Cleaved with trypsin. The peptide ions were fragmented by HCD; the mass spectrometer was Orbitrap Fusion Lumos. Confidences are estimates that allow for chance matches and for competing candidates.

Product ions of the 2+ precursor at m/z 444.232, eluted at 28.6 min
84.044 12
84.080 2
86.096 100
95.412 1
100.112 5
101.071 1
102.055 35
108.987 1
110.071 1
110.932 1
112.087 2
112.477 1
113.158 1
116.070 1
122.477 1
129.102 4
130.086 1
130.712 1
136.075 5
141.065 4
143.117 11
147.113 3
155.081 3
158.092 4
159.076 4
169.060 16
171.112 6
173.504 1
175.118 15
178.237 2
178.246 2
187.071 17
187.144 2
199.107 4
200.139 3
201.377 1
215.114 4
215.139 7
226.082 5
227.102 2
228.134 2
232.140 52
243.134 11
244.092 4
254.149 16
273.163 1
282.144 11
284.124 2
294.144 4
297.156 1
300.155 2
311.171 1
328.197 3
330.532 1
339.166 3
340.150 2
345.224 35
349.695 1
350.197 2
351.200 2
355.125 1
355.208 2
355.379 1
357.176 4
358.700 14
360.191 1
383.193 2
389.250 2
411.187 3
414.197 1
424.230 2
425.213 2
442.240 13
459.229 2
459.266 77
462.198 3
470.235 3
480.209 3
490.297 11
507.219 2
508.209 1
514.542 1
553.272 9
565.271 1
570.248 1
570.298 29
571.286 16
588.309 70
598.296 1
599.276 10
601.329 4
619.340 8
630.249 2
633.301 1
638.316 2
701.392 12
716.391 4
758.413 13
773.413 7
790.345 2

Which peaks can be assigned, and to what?
175.12: y(1), 232.14: y(2), 345.22: y(3), 459.27: y(4), 588.31: y(5), 701.39: y(6), 351.20: y(6)^2, 758.41: y(7), 187.07: b(2), 300.16: b(3), 158.09: y(1)-NH3, 215.11: y(2)-NH3, 328.20: y(3)-NH3, 442.24: y(4)-NH3, 570.30: y(5)-H2O, 571.29: y(5)-NH3, 169.06: b(2)-H2O, 282.14: b(3)-H2O, 411.19: b(4)-H2O, 638.32: b(6)-H2O, 102.06: a(1), 159.08: a(2), 143.12: int. GL-CO, 171.11: int. GL, 200.14: int. NL-CO, 215.14: int. LE-CO, 226.08: int. EN-H2O, 228.13: int. NL, 243.13: int. LE, 244.09: int. EN, 339.17: int. LEN-H2O, 357.18: int. LEN, 414.20: int. GLEN, 84.04: immonium E-H2O, 86.10: immonium L/I, 112.09: immonium R-NH3

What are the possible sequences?
EGLENLGR 99%

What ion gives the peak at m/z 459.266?
Ion: y(4). m/z: 459.266. Corresponds to the last 4 residues (NLGR), charge 1+.

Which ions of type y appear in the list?
y1, y2, y3, y4, y5, y6 and y7.

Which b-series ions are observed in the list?
b2 and b3.

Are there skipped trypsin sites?
Missed sites: 0.